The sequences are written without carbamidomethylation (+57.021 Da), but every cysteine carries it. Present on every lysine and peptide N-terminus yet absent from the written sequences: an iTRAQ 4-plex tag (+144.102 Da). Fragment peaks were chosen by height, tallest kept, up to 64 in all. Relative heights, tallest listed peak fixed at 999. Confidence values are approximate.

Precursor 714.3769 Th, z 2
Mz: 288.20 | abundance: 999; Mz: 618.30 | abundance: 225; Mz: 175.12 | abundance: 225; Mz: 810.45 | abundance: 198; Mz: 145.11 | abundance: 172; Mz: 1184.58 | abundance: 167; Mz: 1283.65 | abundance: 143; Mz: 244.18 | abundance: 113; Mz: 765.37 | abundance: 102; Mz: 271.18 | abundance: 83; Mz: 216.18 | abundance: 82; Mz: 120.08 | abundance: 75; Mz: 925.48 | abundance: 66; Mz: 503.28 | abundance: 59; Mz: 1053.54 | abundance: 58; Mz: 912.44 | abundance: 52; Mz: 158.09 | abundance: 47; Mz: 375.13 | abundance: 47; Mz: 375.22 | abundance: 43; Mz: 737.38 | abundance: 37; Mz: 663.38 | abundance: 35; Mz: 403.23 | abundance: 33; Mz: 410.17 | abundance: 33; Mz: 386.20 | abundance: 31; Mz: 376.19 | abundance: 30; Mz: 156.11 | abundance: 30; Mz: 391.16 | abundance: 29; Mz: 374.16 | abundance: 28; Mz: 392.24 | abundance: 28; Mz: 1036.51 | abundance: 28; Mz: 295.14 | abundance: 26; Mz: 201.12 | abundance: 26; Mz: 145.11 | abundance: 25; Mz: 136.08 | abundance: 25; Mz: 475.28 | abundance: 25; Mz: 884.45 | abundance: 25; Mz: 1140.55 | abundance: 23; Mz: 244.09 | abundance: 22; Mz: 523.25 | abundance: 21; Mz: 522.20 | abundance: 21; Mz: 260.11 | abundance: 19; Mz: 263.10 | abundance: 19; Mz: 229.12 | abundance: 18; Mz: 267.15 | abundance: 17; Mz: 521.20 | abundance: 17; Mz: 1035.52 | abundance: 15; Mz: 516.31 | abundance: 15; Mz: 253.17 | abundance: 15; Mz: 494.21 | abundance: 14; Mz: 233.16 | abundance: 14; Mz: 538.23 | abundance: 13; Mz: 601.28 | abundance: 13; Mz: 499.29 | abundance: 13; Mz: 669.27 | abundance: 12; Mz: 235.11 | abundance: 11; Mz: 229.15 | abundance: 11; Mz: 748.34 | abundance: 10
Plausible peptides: {"VMQDFFIDLR": 0.99}
Modifications: only the fixed ones; Chemical formula: C63[13C]3H102N15[15N]O17S; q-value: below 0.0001; Precursor neutral mass: 1426.739 Da; Residues the ladder does not order: none
Fragment assignments:
m/z 120.08: Imm-F
m/z 145.11: intact tag
m/z 158.09: y1-17
m/z 175.12: y1
m/z 201.12: int(ID-28)
m/z 216.18: a1
m/z 229.12: int(ID)
m/z 235.11: int(DF-28)
m/z 244.09: int(QD)
m/z 244.18: b1
m/z 260.11: int(MQ)
m/z 263.10: int(DF)
m/z 267.15: int(FF-28)
m/z 271.18: y2-17
m/z 288.20: y2
m/z 295.14: int(FF)
m/z 375.13: int(MQD)
m/z 375.22: b2
m/z 376.19: int(FID)
m/z 386.20: y3-17
m/z 391.16: int(QDF)
m/z 403.23: y3
m/z 410.17: int(DFF)
m/z 475.28: a3
m/z 499.29: y4-17
m/z 503.28: b3
m/z 516.31: y4
m/z 522.20: int(MQDF)
m/z 523.25: int(DFFI)
m/z 538.23: int(QDFF)
m/z 601.28: b4-17
m/z 618.30: b4
m/z 663.38: y5
m/z 737.38: a5
m/z 748.34: b5-17
m/z 765.37: b5
m/z 810.45: y6
m/z 884.45: a6
m/z 912.44: b6
m/z 925.48: y7
m/z 1035.52: y8-18
m/z 1036.51: y8-17
m/z 1053.54: y8
m/z 1140.55: b8
m/z 1184.58: y9

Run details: Species: Mus musculus. Recorded for this sample: material: sperm; itraq mix: Cmtm4 knockout and wild type. enzyme=trypsin. Data acquired on Q Exactive.